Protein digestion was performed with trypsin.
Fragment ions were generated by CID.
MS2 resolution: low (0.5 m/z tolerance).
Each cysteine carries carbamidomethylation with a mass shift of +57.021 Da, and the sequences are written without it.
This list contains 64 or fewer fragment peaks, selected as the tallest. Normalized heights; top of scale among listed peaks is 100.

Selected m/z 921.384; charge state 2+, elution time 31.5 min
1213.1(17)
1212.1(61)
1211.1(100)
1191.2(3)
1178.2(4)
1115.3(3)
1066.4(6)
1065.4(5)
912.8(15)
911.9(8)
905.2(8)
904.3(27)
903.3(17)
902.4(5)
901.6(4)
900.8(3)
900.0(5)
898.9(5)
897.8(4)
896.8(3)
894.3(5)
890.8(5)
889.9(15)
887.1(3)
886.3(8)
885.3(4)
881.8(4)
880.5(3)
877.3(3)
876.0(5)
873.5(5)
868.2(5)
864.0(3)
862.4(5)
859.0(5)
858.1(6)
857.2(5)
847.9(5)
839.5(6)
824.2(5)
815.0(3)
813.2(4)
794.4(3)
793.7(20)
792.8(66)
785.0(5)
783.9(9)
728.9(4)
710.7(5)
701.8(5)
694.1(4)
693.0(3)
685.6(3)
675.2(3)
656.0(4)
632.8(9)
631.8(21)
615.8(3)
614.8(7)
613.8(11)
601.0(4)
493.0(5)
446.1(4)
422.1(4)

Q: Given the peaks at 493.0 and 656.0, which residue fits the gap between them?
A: The gap comes to 163.0. The residue that fits is tyrosine (Y), residue mass 163.1.

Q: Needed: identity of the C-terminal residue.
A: Arginine (R)

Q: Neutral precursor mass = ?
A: Mass (neutral) 1840.753 Da, computed as (m/z − 1.00728) × 2.

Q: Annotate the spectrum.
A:
422.1 y3 +CSR
493.0 y4 +A
656.0 y5 +Y
792.8 y14++
858.1 b8
783.9 y6 or y14-H2O++

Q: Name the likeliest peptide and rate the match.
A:
- QEPGTSEEAEQYACSR | 0.99